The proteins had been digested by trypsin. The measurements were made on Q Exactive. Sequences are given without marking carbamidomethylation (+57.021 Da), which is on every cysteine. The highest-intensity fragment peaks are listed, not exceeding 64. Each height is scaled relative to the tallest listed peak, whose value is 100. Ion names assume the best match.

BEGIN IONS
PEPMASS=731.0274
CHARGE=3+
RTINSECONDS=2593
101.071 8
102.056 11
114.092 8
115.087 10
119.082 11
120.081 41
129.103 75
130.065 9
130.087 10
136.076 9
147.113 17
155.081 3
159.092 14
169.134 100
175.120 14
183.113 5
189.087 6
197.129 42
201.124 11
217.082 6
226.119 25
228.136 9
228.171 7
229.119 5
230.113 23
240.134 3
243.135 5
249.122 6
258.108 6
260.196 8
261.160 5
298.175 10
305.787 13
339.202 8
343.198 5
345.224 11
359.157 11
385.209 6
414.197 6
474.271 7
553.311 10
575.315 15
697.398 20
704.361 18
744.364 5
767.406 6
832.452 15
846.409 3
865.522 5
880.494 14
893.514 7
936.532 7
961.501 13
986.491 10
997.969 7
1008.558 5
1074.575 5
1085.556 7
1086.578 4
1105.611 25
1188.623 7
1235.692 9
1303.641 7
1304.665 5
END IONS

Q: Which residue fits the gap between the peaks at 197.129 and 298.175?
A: Peak-to-peak difference 101.046; matches threonine (T), residue mass 101.048.

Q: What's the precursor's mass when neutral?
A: Neutral mass: 2190.060 Da; formula: (m/z − 1.00728) × 3.

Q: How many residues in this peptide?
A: 18 amino acid residues.

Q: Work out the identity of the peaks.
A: 101.071 = immonium Q, 102.056 = immonium E, 120.081 = immonium F, 159.092 = immonium W, 169.134 = a2+, 175.120 = y1+, 183.113 = internal VT-H2O, 197.129 = b2+, 201.124 = internal VT, 228.136 = internal NL, 230.113 = internal TQ, 243.135 = internal LE, 258.108 = internal QE, 298.175 = b3+, 345.224 = y3+, 359.157 = internal TQE, 474.271 = y4+, 575.315 = y5+, 704.361 = y6+, 744.364 = b12++, 832.452 = y7+, 961.501 = y8+, 997.969 = y16++, 1074.575 = y9+, 1188.623 = y10+, 1303.641 = y11+

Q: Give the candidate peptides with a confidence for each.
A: PVTQEFWDNLEKETEGLR [almost certain]